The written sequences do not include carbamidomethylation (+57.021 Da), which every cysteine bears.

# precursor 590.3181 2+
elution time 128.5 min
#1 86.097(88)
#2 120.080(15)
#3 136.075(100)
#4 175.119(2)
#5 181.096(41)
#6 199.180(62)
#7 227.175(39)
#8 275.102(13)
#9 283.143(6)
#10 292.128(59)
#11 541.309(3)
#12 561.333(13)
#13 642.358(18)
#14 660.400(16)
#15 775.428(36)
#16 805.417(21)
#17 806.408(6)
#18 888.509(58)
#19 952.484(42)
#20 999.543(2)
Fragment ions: y(1) 175.119 | y(5) 561.333 | y(6) 660.400 | y(7) 775.428 | y(8) 888.509 | b(2) 292.128 | y(9)-NH3 999.543 | b(2)-NH3 275.102 | immonium L/I 86.097 | immonium Y 136.075
Match: YQIDVSVVTR
How sure: fairly high
Mods: none; Elemental formula: C52H86N14O17; Theoretical neutral mass: 1178.6295 Da; Precursor mass error: -6.7 ppm; Share of listed intensity explained: 61%; Backbone bonds with an ion: 5 of 9; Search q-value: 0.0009; Protein match: Protein ApaG (apaG, Q88QT7); Protein positions: 6-15; Organism: Pseudomonas putida; Precursor neutral mass: 1178.622 Da
Likely co-fragmented peptide: ILFYTGLSHK, charge 2, m/z 589.83; its peaks: b(2) 227.175 | y(5) 541.309 | y(6) 642.358 | y(7) 805.417 | y(8) 952.484

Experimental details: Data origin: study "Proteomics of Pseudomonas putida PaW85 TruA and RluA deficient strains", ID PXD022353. The biological material was derived from Pseudomonas putida KT2440. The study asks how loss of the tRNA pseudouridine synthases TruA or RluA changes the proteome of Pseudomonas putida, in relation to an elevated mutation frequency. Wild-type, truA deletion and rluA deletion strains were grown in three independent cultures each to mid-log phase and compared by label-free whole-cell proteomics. Conditions of this sample: strain: PaW85 (KT2440 isogenic); material: whole cells; genotype: rluA deletion; medium: M9 glucose + casamino acids; time: mid-log phase. The protease here was trypsin. These spectra were measured on LTQ Orbitrap XL.